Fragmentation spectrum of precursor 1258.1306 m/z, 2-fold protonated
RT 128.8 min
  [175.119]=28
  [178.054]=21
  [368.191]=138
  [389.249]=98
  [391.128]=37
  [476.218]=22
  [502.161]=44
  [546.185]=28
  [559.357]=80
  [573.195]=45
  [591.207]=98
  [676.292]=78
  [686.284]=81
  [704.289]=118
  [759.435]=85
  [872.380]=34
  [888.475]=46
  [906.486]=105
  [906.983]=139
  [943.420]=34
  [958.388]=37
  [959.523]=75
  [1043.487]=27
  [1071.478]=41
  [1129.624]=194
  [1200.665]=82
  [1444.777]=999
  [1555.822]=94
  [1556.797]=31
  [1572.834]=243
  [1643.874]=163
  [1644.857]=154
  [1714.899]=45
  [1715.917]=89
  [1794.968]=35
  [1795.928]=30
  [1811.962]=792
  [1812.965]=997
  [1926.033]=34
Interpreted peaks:
175.119  y1
368.191  PAAQ internal
389.249  y3
391.128  GSMD internal
559.357  y5
573.195  b6-18
591.207  b6
676.292  a7
686.284  b7-18
704.289  b7
759.435  y7
872.380  b9
888.475  y8
906.486  y18^2
906.983  y18^2 13C
943.420  b10
959.523  y9
1043.487  a11
1071.478  b11
1129.624  y11
1200.665  y12
1444.777  y14
1555.822  y15-17
1572.834  y15
1643.874  y16
1714.899  y17
1715.917  y17 13C
1811.962  y18
1812.965  y18 13C
Peptide candidates:
1. AEGSMDLPAAQPFAGLAEAEAVLTR (99%)
PTMs: none
Elemental formula: C109H175N29O37S
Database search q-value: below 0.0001
From protein: Pyochelin synthetase PchE (pchE, G3XCV2)
Measured neutral mass: 2514.247 Da

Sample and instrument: The origin of the sample is Pseudomonas aeruginosa PAO1. Sample details: strain: PAO1; material: cell lysate; medium: iron-starvation medium. The digest was prepared with trypsin. The instrument used was Q Exactive.